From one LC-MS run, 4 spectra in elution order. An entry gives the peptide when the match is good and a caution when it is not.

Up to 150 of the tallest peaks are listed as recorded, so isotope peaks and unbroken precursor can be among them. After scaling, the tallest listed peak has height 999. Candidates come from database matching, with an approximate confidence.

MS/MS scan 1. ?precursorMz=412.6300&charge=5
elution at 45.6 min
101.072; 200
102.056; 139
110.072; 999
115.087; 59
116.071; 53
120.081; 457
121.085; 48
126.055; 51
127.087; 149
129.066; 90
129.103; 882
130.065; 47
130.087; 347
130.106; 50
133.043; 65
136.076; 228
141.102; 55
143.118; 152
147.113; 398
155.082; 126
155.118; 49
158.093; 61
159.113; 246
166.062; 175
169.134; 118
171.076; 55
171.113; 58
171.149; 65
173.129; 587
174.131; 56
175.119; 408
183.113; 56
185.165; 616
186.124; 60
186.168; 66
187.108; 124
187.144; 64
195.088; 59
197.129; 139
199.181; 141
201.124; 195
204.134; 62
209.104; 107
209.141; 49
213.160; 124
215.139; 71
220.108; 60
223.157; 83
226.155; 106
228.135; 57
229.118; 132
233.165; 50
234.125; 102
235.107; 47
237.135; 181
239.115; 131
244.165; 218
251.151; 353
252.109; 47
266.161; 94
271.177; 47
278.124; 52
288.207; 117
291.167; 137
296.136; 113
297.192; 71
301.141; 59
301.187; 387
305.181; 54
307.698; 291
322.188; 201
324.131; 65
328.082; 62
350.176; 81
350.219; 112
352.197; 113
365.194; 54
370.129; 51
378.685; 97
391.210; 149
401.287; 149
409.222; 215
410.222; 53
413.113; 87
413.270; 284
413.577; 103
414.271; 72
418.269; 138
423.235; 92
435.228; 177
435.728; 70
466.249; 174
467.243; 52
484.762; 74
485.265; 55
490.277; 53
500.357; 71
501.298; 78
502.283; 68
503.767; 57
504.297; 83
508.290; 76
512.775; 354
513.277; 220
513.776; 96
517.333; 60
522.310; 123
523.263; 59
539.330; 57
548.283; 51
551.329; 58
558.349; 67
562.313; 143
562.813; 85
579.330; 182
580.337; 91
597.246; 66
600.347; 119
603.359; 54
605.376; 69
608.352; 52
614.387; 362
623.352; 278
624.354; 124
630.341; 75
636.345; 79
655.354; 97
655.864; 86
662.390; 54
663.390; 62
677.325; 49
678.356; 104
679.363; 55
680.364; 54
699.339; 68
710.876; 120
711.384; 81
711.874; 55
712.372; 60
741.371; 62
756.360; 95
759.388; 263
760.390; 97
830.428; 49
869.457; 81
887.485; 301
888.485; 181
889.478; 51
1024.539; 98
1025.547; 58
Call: VLHASLQ[Deamidated]SVVHKEESLGPK (0.95)
Assigned peaks: y1 +K at 147.113; y2 +P at 244.165; y3 +G at 301.187; y5 +SL at 501.298; y6 +E at 630.341; y7 +E at 759.388; y8 +K at 887.485; y9 +H at 1024.539; y9++ at 512.775; y10++ +V at 562.313; y12++ +SV at 655.354; b2 +VL at 213.160; b3 +H at 350.219; b5 +AS at 508.290; y1-H2O at 129.103; y1-NH3 at 130.087; y2-H2O at 226.155; y7-H2O at 741.371; y9-H2O++ at 503.767; y13-H2O++ at 710.876; b5-H2O at 490.277; b6-H2O at 603.359; a2 at 185.165; precursor-NH3^5 at 409.222; internal-HAS-H2O at 278.124; internal-HAS at 296.136; internal-LHA at 322.188; internal-SVVH at 423.235; imm(E) at 102.056; imm(H) at 110.072; y1-H2O 13C at 130.106; a2 13C at 186.168; y9++ 13C at 513.277; y9++ 13C2 at 513.776; y10++ 13C at 562.813; y13-H2O++ 13C at 711.384; y7 13C at 760.390; y8 13C at 888.485; y9 13C at 1025.547

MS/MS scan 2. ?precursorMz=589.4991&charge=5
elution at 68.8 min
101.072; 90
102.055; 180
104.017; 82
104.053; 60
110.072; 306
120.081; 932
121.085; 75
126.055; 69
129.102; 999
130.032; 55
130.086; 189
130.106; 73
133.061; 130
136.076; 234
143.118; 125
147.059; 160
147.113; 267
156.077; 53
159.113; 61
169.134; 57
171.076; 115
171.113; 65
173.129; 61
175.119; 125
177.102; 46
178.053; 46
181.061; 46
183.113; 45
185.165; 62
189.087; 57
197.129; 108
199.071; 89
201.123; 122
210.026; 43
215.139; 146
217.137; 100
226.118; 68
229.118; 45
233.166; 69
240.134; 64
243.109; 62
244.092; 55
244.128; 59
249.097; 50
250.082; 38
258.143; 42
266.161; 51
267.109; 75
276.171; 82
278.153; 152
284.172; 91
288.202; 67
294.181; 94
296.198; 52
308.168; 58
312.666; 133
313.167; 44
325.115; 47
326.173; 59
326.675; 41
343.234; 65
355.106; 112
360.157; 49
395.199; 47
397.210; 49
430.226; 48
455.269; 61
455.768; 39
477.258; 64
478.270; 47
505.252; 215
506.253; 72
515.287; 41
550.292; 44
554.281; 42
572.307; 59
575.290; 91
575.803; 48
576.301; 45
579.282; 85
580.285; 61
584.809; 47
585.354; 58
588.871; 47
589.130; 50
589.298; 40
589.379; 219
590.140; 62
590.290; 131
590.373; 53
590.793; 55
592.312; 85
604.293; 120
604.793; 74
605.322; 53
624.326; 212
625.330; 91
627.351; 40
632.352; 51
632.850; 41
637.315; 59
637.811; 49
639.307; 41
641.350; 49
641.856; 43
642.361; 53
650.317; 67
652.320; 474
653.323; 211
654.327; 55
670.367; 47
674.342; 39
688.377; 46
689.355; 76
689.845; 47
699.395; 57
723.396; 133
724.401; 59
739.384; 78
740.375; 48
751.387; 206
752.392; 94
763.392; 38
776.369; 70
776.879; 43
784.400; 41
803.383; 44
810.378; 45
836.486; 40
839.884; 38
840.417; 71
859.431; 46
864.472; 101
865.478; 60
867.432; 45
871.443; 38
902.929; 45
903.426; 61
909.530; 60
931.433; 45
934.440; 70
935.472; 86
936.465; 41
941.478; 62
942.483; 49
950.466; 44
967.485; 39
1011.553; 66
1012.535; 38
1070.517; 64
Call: SRGFGFVLFKESESVDKVM[Oxidation]DQKEHK (0.90)
Assigned peaks: y1 +K at 147.113; y2 +H at 284.172; y6 at 784.400; y7 +M[Oxidation] at 931.433; y10++ +DKV at 637.315; y15++ at 902.929; b5 at 505.252; b6 +F at 652.320; b7 +V at 751.387; b8 +L at 864.472; y1-H2O at 129.102; y1-NH3 at 130.086; y2-H2O at 266.161; y3-H2O at 395.199; y7-CH4SO at 867.432; a5 at 477.258; a6 at 624.326; a7 at 723.396; imm(Q) at 101.072; imm(E) at 102.055; imm(M) at 104.053; imm(H) at 110.072; imm(F) at 120.081; imm(F) 13C at 121.085; y1-H2O 13C at 130.106; b5 13C at 506.253; a6 13C at 625.330; y10++ 13C at 637.811; b6 13C at 653.323; b6 13C2 at 654.327; a7 13C at 724.401; b7 13C at 752.392; b8 13C at 865.478; y15++ 13C at 903.426

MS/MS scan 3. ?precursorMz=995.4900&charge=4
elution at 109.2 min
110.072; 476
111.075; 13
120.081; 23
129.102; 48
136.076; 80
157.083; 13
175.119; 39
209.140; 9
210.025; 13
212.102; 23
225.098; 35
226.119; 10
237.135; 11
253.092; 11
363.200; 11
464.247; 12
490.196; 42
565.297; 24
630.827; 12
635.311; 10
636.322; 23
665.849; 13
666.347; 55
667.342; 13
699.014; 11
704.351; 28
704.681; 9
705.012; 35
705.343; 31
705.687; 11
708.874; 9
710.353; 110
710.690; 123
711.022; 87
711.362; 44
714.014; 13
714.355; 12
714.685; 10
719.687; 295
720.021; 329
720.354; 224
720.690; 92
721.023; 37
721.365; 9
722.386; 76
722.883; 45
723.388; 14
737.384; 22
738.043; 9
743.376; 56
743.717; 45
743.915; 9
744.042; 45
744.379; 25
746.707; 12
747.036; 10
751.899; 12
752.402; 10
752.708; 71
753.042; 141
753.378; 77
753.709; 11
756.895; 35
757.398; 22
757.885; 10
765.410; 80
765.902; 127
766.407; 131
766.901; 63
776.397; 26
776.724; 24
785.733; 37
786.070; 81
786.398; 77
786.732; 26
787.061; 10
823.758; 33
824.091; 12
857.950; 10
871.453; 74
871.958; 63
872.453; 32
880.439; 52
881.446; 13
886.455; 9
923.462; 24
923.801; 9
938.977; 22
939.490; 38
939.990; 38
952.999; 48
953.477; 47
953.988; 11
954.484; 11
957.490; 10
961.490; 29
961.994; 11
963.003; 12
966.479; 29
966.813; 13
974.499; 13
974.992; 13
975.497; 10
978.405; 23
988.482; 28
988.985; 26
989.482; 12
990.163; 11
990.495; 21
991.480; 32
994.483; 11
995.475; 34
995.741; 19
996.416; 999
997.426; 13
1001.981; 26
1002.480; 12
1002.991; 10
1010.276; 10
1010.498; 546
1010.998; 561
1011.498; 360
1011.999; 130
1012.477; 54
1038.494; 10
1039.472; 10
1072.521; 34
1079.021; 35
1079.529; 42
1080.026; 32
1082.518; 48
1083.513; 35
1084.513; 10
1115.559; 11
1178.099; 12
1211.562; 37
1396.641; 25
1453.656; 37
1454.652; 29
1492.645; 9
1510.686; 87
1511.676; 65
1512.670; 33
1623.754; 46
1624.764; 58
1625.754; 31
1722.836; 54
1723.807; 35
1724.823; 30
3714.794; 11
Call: TFRTERPVNSAALSPNYDHVVLGGGQEAMDVTTTSTR picked at isotope +1 (0.90)
Assigned peaks: y1 +R at 175.119; y3 +ST at 363.200; y4 +T at 464.247; y5 +T at 565.297; y6 +T at 666.347; y7 +V at 765.410; y8 +D at 880.439; y10 +AM at 1082.518; y11 +E at 1211.562; y13 +GQ at 1396.641; y14 +G at 1453.656; y15 +G at 1510.686; y16 +L at 1623.754; y17 +V at 1722.836; b5 at 635.311; b12++ at 665.849; b13++ +L at 722.386; b14++ +S at 765.902; b16++ +PN at 871.453; b17++ +Y at 952.999; b18++ +D at 1010.498; b19++ +H at 1079.021; b19+++ at 719.687; b20+++ +V at 752.708; b21++ +V at 1178.099; b21+++ at 785.733; b14-H2O++ at 756.895; b18-NH3++ at 1001.981; internal-HV-CO at 209.140; internal-PN at 212.102; internal-DH-CO at 225.098; internal-HV at 237.135; internal-DH at 253.092; internal-PNYD at 490.196; imm(H) at 110.072; imm(F) at 120.081; imm(Y) at 136.076; imm(H) 13C at 111.075; b19+++ 13C at 720.021; b19+++ 13C2 at 720.354; b19+++ 13C3 at 720.690; b13++ 13C at 722.883; b13++ 13C2 at 723.388; b20+++ 13C at 753.042; b20+++ 13C2 at 753.378; b20+++ 13C3 at 753.709; b14-H2O++ 13C at 757.398; b14++ 13C at 766.407; b21+++ 13C at 786.070; b21+++ 13C2 at 786.398; b21+++ 13C3 at 786.732; b16++ 13C at 871.958; b16++ 13C2 at 872.453; y8 13C at 881.446; b18-NH3++ 13C at 1002.480; b18++ 13C at 1010.998; b18++ 13C2 at 1011.498; b18++ 13C3 at 1011.999; b19++ 13C at 1079.529; b19++ 13C2 at 1080.026; y10 13C at 1083.513; y10 13C2 at 1084.513; y14 13C at 1454.652; y15 13C at 1511.676; y15 13C2 at 1512.670; y16 13C at 1624.764; y16 13C2 at 1625.754

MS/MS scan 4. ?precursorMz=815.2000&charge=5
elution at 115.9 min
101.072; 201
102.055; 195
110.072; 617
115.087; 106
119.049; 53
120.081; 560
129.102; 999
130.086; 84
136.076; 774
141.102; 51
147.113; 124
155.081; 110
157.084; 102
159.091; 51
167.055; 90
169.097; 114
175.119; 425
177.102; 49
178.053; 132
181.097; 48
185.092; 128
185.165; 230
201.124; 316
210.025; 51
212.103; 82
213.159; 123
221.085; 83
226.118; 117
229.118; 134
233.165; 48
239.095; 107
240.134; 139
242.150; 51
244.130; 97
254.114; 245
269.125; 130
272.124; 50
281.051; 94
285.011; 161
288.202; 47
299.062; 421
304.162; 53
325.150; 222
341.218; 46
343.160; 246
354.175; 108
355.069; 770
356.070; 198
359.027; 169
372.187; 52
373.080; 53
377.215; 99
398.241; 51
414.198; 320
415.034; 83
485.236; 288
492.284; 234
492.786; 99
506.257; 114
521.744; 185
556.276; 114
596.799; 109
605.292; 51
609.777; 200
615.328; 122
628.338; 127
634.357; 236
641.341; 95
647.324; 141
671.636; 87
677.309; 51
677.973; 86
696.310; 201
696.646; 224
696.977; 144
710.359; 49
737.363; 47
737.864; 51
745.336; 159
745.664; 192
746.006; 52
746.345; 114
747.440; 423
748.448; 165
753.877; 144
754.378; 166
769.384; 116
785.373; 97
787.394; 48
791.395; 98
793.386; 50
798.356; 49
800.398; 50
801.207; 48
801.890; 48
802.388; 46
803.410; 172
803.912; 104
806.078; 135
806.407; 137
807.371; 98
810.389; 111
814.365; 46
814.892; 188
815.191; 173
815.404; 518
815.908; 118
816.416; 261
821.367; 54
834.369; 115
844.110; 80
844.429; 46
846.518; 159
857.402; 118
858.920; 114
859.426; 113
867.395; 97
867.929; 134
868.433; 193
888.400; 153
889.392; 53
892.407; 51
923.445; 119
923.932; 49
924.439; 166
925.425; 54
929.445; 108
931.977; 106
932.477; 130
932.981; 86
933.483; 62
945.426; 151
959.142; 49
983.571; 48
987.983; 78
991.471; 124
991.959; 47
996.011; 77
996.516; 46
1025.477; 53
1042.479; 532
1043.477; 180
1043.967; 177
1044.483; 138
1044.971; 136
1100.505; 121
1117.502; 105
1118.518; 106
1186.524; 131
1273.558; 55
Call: VLQHYQESDKGEELGPGNVQKEVSSSFDHVIKETTR picked at isotope +1 (0.45) / VLQHYQESDKGEELGPGN[Deamidated]VQKEVSSSFDHVIKETTR (0.30) / VLQHYQESDKGEELGPGNVQ[Deamidated]KEVSSSFDHVIKETTR (0.15)
Assigned peaks (first sequence): y1 +R at 175.119; y3 +TT at 377.215; y4 +E at 506.257; y5 +K at 634.357; y6 +I at 747.440; y7 +V at 846.518; y8 +H at 983.571; y8++ at 492.284; y12++ at 710.359; y13++ +S at 753.877; y14++ +V at 803.410; y15++ +E at 867.929; y16++ +K at 931.977; y17++ +Q at 996.011; y20+++ +GNV at 754.378; b2 +VL at 213.159; b3 +Q at 341.218; b5 +HY at 641.341; b6 +Q at 769.384; b9 +ESD at 1100.505; b15++ at 857.402; b18++ +PGN at 991.471; y15-H2O++ at 858.920; b17-H2O++ at 925.425; a2 at 185.165; internal-GPG at 212.103; internal-PGN at 269.125; imm(Q) at 101.072; imm(E) at 102.055; imm(H) at 110.072; imm(F) at 120.081; imm(Y) at 136.076; y8++ 13C at 492.786; y6 13C at 748.448; y14++ 13C at 803.912; y15-H2O++ 13C at 859.426; y15++ 13C at 868.433; y16++ 13C at 932.477; y16++ 13C2 at 932.981; y16++ 13C3 at 933.483; y17++ 13C at 996.516

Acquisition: Derived from Homo sapiens. The sample: material: peripheral blood mononuclear cells; treatment: inflammatory stimulation plus dexamethasone; extract: nuclear proteins; method: Q Exactive LC-MS/MS. The enzyme used for digestion was trypsin. Ion dissociation was performed by HCD.